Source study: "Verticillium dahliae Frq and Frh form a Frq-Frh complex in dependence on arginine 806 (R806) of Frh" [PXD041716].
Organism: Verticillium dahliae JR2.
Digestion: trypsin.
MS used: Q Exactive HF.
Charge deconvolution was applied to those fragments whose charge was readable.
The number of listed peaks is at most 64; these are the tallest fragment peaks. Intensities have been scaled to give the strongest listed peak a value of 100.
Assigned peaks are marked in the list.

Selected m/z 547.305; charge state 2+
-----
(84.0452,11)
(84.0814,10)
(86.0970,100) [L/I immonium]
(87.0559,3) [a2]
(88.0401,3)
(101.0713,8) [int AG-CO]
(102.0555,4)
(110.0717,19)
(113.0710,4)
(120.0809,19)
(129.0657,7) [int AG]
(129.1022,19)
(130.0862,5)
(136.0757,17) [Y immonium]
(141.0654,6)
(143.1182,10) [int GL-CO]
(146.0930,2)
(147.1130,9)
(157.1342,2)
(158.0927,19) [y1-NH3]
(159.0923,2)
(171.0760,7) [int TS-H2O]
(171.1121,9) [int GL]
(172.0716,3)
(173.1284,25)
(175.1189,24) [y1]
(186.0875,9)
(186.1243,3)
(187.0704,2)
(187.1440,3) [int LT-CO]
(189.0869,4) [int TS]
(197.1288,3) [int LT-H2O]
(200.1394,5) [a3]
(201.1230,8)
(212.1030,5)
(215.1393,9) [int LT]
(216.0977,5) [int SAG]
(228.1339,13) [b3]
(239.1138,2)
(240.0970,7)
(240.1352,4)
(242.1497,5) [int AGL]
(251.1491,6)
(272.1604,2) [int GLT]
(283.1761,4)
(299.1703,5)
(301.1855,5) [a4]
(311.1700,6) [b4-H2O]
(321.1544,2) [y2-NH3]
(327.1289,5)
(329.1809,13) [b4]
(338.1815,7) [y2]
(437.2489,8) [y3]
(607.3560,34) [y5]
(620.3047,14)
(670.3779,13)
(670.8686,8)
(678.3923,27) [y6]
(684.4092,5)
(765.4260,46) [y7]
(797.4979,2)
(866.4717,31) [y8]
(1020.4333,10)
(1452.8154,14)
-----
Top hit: GGLTSAGLVYR
Confidence: very high
Modifications: none; Backbone bonds with an ion: 7 of 10; Stretches of unproven order: G1-L3, G7-L8